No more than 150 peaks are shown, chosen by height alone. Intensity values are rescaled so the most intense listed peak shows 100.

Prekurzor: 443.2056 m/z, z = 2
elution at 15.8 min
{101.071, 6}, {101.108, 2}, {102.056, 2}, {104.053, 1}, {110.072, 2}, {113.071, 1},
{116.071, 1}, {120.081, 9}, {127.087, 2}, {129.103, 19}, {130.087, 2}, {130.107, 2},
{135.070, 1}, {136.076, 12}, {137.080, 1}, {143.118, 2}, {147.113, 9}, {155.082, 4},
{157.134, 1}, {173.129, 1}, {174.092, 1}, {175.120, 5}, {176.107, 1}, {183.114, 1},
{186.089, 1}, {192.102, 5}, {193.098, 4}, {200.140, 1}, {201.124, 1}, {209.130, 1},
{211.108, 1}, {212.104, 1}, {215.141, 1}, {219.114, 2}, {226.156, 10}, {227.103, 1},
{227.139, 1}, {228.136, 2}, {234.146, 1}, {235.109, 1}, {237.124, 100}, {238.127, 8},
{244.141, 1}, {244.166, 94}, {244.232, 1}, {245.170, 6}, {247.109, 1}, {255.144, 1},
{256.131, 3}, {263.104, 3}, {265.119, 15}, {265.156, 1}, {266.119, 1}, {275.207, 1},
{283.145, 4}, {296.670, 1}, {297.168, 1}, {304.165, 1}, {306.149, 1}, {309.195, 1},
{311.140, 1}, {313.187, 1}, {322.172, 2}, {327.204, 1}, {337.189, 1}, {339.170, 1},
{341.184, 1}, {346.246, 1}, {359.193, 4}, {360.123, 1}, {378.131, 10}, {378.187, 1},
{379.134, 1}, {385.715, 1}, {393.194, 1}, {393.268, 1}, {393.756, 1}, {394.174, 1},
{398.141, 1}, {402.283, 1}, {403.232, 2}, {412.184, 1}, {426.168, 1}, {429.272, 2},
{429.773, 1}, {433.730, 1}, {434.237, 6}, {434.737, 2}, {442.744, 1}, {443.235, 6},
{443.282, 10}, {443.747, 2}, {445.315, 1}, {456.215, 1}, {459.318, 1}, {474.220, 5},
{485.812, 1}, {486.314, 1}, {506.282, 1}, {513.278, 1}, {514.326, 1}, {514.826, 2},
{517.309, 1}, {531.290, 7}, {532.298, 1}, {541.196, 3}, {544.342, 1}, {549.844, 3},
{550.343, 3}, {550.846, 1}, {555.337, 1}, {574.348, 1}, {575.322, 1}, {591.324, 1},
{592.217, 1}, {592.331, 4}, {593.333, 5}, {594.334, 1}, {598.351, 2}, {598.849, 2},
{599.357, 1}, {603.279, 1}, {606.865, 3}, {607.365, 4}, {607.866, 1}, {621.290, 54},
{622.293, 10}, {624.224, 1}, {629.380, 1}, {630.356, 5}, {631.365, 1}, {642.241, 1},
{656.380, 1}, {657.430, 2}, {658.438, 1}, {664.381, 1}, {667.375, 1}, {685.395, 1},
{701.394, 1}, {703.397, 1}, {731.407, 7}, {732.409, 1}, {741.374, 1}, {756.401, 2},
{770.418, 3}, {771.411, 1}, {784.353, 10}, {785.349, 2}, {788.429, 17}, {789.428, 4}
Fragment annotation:
147.113 → y_1 +K
244.166 → y_2 +P
359.193 → y_3 +D
474.220 → y_4 +D
621.290 → y_5 +F
784.353 → y_6 +Y
265.119 → b_2 +TY
412.184 → b_3 +F
642.241 → b_5 +DD
129.103 → y_1-H2O
130.087 → y_1-NH3
226.156 → y_2-H2O
227.139 → y_2-NH3
341.184 → y_3-H2O
456.215 → y_4-H2O
603.279 → y_5-H2O
247.109 → b_2-H2O
394.174 → b_3-H2O
237.124 → a_2
235.109 → int. FD-CO
263.104 → int. FD
283.145 → int. YF-CO
311.140 → int. YF
378.131 → int. FDD
426.168 → int. YFD
541.196 → int. YFDD
101.108 → imm. K
120.081 → imm. F
136.076 → imm. Y
130.107 → y_1-H2O iso1
137.080 → imm. Y iso1
238.127 → a_2 iso1
245.170 → y_2 iso1
379.134 → int. FDD iso1
622.293 → y_5 iso1
Peptide: TYFDDPK, probability 99%
Modifications: none
Theoretical neutral mass: 884.3916 Da
Cleavages seen: 6 of 6
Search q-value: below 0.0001
Source protein: ABC transporter, periplasmic substrate-binding protein (DVU_3162, Q725I7)
Neutral mass: 884.397 Da
Residues whose order the peaks leave open: none

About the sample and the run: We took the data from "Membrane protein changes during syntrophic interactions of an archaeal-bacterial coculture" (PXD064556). Species in the dataset: Nitratidesulfovibrio vulgaris str. Hildenborough and Methanococcus maripaludis S2. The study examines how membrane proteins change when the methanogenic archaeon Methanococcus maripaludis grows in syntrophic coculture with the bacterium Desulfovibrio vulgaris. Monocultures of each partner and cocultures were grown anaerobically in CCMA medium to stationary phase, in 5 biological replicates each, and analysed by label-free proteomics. The sample: material: whole cells; medium: CCMA medium, anaerobic, 37 °C; time: stationary phase. Proteins were digested with trypsin. Fragment spectra were generated by HCD and measured on Orbitrap Exploris 480.